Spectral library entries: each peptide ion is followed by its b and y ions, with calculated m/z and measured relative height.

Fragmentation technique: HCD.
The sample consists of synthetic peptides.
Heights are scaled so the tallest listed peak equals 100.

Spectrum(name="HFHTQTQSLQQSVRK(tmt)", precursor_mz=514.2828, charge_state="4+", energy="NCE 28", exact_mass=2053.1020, mass=[211.600, 285.135, 326.154, 359.742, 376.276, 376.677, 422.194, 423.772, 440.707, 468.610, 484.223, 487.801, 508.251, 511.297, 523.241, 544.343, 544.979, 587.859, 639.688, 651.300, 651.888, 702.412], i=[2, 4, 25, 2, 4, 13, 8, 6, 17, 4, 6, 28, 6, 4, 6, 23, 6, 100, 8, 6, 45, 58], ann=["b3^2", "b2", "b5^2", "y4^2", "y1", "b6^2", "b3", "y5^2", "b7^2", "y10^3", "b8^2", "y6^2", "b13^3", "y11^3", "b4", "y7^2", "y12^3", "y8^2", "y14^3", "b5", "y9^2", "y10^2"])

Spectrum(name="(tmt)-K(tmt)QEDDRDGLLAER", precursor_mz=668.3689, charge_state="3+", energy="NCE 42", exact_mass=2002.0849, mass=[175.119, 294.218, 304.162, 358.247, 375.199, 422.768, 465.262, 480.282, 488.283, 522.775, 537.795, 580.289, 587.428, 601.367, 615.846, 658.388, 673.359, 701.870, 708.839, 715.487, 758.412, 773.415, 814.954, 844.529, 850.473, 914.994, 929.516, 959.556, 1044.543, 1074.583], i=[100, 3, 6, 3, 9, 5, 35, 16, 11, 54, 17, 6, 10, 5, 2, 64, 8, 4, 2, 5, 9, 27, 6, 6, 4, 20, 4, 28, 2, 8], ann=["y1", "b1^2", "y2", "b2^2", "y3", "b3^2", "y8^2", "b4^2", "y4", "y9^2", "b5^2", "y10^2", "b1", "y5", "b6^2", "y6", "b7^2", "b8^2", "y12^2", "b2", "b9^2", "y7", "b10^2", "b3", "b11^2", "b12^2", "y8", "b4", "y9", "b5"])

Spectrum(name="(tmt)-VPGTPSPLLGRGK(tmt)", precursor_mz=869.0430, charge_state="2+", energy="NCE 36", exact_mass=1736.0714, mass=[329.239, 376.276, 426.291, 433.297, 483.313, 485.324, 577.366, 584.361, 627.890, 646.420, 652.898, 656.401, 704.927, 768.445, 969.641, 1056.673, 1153.725, 1254.773, 1311.795, 1408.847], i=[85, 4, 1, 4, 3, 2, 6, 8, 2, 2, 2, 1, 58, 2, 5, 2, 23, 4, 5, 100], ann=["b1", "y1", "b2", "y2", "b3", "y7^2", "y9^2", "b4", "y10^2", "y4", "b11^2", "y11^2", "y12^2", "b6", "y7", "y8", "y9", "y10", "y11", "y12"])

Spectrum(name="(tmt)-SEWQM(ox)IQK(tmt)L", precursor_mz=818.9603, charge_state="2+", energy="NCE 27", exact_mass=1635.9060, mass=[317.202, 446.245, 489.360, 617.418, 632.324, 753.413, 760.383, 877.538, 907.418, 1005.596, 1020.502, 1148.561, 1191.676], i=[20, 47, 27, 33, 27, 100, 27, 13, 7, 13, 13, 7, 20], ann=["b1", "b2", "y2", "y3", "b3", "b8^2", "b4", "y5", "b5", "y6", "b6", "b7", "y7"])

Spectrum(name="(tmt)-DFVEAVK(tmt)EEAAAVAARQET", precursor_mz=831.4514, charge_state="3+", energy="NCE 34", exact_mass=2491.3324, mass=[120.066, 345.197, 377.167, 492.266, 533.268, 591.334, 604.305, 624.374, 675.342, 688.895, 720.377, 753.416, 774.410, 788.935, 791.414, 801.936, 824.453, 845.448, 851.470, 859.972, 886.989, 890.482, 909.506, 916.485, 945.025, 951.510, 980.543, 987.522, 1001.044, 1058.594, 1074.578, 1116.564, 1245.607, 1602.865], i=[8, 86, 3, 42, 9, 39, 12, 55, 28, 59, 47, 79, 21, 63, 45, 36, 79, 29, 16, 100, 48, 27, 46, 27, 36, 29, 14, 39, 18, 3, 43, 25, 20, 4], ann=["y1", "b1", "y3", "b2", "y4", "b3", "y5", "b7^2", "y6", "b8^2", "b4", "b9^2", "y7", "b10^2", "b5", "y13^2", "b11^2", "y8", "y14^2", "b12^2", "y15^2", "b6", "b13^2", "y9", "b14^2", "y16^2", "b15^2", "y10", "y17^2", "b16^2", "y18^2", "y11", "y12", "y13"])